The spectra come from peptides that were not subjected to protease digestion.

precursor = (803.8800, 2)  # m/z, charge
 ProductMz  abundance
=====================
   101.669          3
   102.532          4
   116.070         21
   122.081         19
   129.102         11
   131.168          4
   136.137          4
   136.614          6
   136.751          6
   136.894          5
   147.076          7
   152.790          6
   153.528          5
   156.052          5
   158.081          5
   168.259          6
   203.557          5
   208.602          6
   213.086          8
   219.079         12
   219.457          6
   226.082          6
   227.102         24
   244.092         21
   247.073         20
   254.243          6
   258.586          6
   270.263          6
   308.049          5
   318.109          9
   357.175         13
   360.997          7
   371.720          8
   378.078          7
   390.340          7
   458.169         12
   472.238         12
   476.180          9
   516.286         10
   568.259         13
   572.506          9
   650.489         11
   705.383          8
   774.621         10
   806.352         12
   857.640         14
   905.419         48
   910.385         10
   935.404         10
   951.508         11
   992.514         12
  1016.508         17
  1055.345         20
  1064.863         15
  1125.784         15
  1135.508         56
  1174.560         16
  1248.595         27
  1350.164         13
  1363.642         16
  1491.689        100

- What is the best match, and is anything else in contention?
  DMASAMKAVTELNEP (confidence 99%)

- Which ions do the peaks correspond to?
  116.070	y1
219.079	a2
226.082	internal NE-H2O
227.102	y2-H2O
244.092	internal NE
247.073	b2
318.109	b3
357.175	internal ELN
458.169	b5-H2O
472.238	y4
476.180	b5
568.259	b11 2+
806.352	b8
905.419	b9
1135.508	b11
1248.595	b12
1491.689	b14